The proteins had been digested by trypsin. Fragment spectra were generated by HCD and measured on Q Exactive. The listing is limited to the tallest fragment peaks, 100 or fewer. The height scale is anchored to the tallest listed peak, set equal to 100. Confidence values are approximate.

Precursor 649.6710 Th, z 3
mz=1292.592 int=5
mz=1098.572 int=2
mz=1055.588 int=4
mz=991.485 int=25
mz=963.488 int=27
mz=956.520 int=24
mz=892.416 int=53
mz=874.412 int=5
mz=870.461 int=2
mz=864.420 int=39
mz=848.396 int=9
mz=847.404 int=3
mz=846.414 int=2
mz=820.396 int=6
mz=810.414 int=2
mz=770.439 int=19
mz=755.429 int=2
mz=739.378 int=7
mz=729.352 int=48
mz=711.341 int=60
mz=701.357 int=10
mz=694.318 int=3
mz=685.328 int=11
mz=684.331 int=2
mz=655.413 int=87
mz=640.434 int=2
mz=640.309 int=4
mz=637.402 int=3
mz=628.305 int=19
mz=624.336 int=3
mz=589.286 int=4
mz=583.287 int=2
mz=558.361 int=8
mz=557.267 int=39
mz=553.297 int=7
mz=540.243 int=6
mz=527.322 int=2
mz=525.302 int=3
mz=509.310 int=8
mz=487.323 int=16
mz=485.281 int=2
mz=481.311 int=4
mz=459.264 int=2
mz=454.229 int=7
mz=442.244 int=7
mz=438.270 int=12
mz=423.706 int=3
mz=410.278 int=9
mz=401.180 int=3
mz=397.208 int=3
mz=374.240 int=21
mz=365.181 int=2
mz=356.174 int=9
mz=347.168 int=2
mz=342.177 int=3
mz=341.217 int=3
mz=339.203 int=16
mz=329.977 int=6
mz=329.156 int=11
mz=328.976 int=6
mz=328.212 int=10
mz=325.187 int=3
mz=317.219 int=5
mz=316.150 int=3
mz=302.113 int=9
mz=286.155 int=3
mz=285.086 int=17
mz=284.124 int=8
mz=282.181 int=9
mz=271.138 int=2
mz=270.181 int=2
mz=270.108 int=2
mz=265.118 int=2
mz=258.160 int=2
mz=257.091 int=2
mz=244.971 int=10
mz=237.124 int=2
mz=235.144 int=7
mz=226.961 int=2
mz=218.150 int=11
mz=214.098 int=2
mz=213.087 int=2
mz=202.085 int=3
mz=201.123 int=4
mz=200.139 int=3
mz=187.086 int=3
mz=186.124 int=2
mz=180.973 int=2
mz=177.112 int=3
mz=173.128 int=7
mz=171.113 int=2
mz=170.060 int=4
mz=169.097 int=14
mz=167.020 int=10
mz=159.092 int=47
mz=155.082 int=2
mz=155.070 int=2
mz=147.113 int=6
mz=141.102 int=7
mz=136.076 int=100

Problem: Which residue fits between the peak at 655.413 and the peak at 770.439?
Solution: Here the gap is 115.026, a match for aspartate (D) with its residue mass of 115.027.

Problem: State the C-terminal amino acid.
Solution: Lysine, K.

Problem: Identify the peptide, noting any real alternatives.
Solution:
#1 RGDIDATYVWDPALGVAK (99%)

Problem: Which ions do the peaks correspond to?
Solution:
y1 +K: 147.113
y2 +A: 218.150
y3 +V: 317.219
y4 +G: 374.240
y5 +L: 487.323
y6 +A: 558.361
y7 +P: 655.413
y7^2+: 328.212
y8 +D: 770.439
y9 +W: 956.520
y10 +V: 1055.588
b3 +RGD: 329.156
b4 +I: 442.244
b5 +D: 557.267
b6 +A: 628.305
b7 +T: 729.352
b7^2+: 365.181
b8 +Y: 892.416
b9 +V: 991.485
b10^2+ +W: 589.286
b11 +D: 1292.592
y2-H2O: 200.139
y2-NH3: 201.123
b5-NH3: 540.243
b7-H2O: 711.341
b7-H2O^2+: 356.174
b8-H2O: 874.412
a7: 701.357
a8: 864.420
a9: 963.488
int PA-CO: 141.102
int PA: 169.097
int LG: 171.113
int DP: 213.087
int TY-CO: 237.124
int VW-CO: 258.160
int TY: 265.118
int LGV: 270.181
int PAL: 282.181
int DPA: 284.124
int VW: 286.155
int WD: 302.113
int PALG: 339.203
int ALGV: 341.217
int DPAL: 397.208
int VWD: 401.180
int PALGV: 438.270
int PALGVA: 509.310
imm(Y): 136.076
imm(W): 159.092

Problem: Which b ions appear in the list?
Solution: b3, b4, b5, b6, b7, b8, b9, b10 and b11.

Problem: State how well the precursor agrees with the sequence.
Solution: We calculate m/z 649.6705, so the error is +0.7 ppm.